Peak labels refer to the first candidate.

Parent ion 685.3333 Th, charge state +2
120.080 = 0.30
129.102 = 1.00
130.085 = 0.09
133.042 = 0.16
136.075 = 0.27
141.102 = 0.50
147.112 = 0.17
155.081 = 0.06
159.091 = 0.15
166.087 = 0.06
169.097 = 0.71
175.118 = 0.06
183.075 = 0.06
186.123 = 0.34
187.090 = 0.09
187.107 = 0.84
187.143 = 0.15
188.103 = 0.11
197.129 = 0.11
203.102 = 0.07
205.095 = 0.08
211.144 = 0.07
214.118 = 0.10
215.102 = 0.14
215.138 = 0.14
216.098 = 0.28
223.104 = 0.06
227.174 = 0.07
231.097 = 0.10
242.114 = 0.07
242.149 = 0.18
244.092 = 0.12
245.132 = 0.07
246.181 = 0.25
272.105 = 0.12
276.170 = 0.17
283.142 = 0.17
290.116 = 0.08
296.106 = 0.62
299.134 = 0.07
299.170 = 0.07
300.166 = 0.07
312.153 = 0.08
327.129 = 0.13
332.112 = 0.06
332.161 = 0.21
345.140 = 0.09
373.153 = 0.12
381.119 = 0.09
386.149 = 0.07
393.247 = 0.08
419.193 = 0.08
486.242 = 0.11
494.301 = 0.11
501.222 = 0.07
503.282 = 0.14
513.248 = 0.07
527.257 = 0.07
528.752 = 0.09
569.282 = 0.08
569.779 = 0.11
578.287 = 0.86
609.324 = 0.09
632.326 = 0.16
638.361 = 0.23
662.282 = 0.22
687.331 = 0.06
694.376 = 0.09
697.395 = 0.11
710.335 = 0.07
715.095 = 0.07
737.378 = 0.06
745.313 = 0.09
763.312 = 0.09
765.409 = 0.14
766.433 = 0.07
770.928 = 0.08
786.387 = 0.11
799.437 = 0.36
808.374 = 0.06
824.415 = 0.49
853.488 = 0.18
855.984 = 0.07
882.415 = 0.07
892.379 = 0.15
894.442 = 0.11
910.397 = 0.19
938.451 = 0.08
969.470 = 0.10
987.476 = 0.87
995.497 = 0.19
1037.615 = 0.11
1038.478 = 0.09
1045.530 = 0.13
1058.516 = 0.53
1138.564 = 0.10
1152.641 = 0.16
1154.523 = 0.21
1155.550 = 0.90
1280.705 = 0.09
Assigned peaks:
246.181: y2
393.247: y3
494.301: y4
609.324: y5
737.378: y6
824.415: y7
987.476: y8
1058.516: y9
1155.550: y10
578.287: y10²⁺
215.102: b2
312.153: b3
969.470: y8-H2O
569.282: y10-H2O²⁺
569.779: y10-NH3²⁺
187.107: a2
327.129: internal-QDT-H2O
332.161: internal-PAY
345.140: internal-QDT
419.193: internal-PAYS
120.080: immonium F
136.075: immonium Y
Likeliest peptide: DVPAYSQDTFKV (0.99)
Elemental formula: C62H92N14O21; Share of listed intensity explained: 37%; Cleavages seen: 9 of 11; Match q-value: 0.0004; Source protein: Dolichyl-diphosphooligosaccharide--protein glycosyltransferase subunit 1 (RPN1, P04843); Residues: 205-216; Species: Homo sapiens; Measured neutral mass: 1368.652 Da; Termini: one end was not made by the enzyme; Stretches of unproven order: D1-V2, K11-V12

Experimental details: Sampled organism(s): Homo sapiens. Recorded for this sample: material: retinal pigment epithelium, organelle-enriched fraction; clinical group: early AMD (Minnesota Grading System stage 2). Proteins were proteolysed with trypsin. The peptides were measured on Orbitrap Fusion Lumos.